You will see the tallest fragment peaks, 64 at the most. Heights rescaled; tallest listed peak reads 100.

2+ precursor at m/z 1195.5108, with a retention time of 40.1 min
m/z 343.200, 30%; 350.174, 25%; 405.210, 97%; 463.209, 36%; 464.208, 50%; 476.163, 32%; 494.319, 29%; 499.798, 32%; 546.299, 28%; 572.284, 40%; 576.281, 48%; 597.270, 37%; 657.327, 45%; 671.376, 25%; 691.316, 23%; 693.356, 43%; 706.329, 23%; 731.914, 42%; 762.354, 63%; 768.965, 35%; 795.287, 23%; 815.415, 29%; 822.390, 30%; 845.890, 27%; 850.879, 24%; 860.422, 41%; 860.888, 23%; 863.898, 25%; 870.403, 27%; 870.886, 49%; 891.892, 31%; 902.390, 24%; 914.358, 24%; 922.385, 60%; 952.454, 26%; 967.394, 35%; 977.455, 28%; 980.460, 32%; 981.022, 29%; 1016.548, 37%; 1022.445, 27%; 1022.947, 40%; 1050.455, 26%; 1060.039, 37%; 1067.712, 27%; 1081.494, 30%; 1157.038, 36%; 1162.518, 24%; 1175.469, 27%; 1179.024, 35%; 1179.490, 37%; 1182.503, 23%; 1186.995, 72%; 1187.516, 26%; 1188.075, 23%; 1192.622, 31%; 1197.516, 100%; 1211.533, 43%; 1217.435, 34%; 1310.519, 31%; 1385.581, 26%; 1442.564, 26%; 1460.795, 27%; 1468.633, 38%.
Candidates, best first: {"FGDLLFEEEMEQC[+57.0215]ADLC[+57.0215]QR": "99%"}
Molecular formula: C100H152N26O36S3; Precursor error: +1.9 ppm; Organism: Mus musculus; Observed mass: 2389.007 Da; Order not shown by the fragments: F1-L5, C17-R19
Peak assignments: y3 = 463.21, y4 = 576.28, y5 = 691.32, y6 = 762.35, y7 = 922.39, y8 = 1050.46, y9 = 1179.49, y10 = 1310.52, b5 = 546.30, b6 = 693.36, b7 = 822.39, b10 = 1211.53, b12 = 1468.63, y14-NH3²⁺ = 914.36, prec-NH3²⁺ = 1187.00

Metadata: The sample is from Mus musculus. Conditions of this sample: material: spleen macrophages; health: beta-thalassemia; genotype: Hbbth3/+ (heterozygous beta1/beta2 globin deletion). The protease used was trypsin. Mass spectrometer used: timsTOF Pro 2.